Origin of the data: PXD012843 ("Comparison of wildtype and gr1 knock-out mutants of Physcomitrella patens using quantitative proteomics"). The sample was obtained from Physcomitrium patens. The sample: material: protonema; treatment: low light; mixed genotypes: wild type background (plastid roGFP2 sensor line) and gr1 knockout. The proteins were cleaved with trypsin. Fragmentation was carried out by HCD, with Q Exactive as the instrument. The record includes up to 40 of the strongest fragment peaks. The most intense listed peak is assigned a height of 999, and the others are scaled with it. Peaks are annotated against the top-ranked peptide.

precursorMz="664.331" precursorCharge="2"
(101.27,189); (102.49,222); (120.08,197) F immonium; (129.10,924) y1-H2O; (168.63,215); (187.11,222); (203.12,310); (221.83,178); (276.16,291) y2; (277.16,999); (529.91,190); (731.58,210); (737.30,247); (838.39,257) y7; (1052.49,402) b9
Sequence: FKDVYEAAQEK
Est. probability: 60%
Could also be: none
Precursor neutral mass: 1326.647 Da